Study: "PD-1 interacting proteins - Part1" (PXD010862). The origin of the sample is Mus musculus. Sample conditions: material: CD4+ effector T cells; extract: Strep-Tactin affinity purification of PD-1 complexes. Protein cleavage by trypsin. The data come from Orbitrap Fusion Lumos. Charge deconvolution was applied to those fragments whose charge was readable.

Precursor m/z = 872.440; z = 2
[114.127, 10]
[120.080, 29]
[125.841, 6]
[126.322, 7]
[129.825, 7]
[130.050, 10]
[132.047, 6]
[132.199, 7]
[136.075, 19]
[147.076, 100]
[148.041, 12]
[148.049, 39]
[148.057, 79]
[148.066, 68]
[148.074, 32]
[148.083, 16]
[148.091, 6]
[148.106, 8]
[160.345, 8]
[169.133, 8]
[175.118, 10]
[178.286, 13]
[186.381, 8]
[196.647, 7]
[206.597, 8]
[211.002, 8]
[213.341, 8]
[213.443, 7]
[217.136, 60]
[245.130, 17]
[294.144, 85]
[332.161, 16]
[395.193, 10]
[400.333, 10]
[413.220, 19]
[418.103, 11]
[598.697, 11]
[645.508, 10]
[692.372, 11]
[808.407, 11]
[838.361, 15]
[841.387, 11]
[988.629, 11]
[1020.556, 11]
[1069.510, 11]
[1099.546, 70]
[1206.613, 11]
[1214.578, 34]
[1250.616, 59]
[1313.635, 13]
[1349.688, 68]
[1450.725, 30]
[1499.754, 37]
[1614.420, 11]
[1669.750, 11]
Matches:
1) IMSVVDPNHSGLVTFQ	99%
Mods: none | Molecular formula: C77H122N20O24S | Calculated monoisotopic mass: 1742.8662 Da | Bonds covered: 9 of 15 | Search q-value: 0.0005 | Source protein: Alpha-actinin-4 (Actn4, P57780) | Residues: 815-830 | Cleavage: one end was not made by the enzyme
Explained peaks: 147.076: y1; 294.144: y2; 395.193: y3; 1099.546: y10; 1214.578: y11; 1313.635: y12; 1499.754: y14; 245.130: b2; 332.161: b3; 1250.616: b12; 1349.688: b13; 1450.725: b14; 130.050: y1-NH3; 413.220: b4-H2O; 217.136: a2; 120.080: immonium F